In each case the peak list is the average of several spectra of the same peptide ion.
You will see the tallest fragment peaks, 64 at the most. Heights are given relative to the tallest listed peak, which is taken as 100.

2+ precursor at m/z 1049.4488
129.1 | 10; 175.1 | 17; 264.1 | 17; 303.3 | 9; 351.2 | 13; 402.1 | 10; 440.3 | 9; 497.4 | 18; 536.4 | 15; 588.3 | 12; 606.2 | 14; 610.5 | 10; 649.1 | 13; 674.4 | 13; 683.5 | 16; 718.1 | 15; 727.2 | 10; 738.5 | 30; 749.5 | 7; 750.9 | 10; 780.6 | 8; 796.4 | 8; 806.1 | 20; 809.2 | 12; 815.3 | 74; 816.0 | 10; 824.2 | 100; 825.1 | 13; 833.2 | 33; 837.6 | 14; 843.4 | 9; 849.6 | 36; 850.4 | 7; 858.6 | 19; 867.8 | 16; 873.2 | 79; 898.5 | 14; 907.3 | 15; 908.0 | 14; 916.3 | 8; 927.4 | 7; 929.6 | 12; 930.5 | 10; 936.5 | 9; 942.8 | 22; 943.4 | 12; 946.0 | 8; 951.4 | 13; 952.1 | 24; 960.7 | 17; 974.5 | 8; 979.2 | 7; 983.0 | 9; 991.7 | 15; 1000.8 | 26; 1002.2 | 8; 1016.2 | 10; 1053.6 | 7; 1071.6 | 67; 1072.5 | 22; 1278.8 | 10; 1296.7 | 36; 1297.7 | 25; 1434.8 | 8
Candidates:
#1 ADS(+79.97)PPSS(+79.97)PQPHVQIGHQR (confidence 80%)
#2 ADSPPS(+79.97)S(+79.97)PQPHVQIGHQR (confidence 15%)
These differ only in where the modification sits.
Ions assigned (first sequence): 175.1 [y1], 303.3 [y2], 440.3 [y3], 497.4 [y4], 536.4 [y9^2], 610.5 [y5], 649.1 [y11^2], 683.5 [y12-H3PO4^2], 738.5 [y6], 824.2 [y15-H3PO4^2 or y14^2], 837.6 [y7], 849.6 [b16-H3PO4^2], 873.2 [y15^2], 898.5 [b16^2], 974.5 [y8], 1053.6 [y9-H2O], 1071.6 [y9], 1072.5 [y9 M+1], 1296.7 [y11], 1297.7 [y11 M+1]

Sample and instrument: The analysed material came from Zea mays. How were the ions fragmented? By HCD. Expect fragment mass errors of up to 0.5 m/z.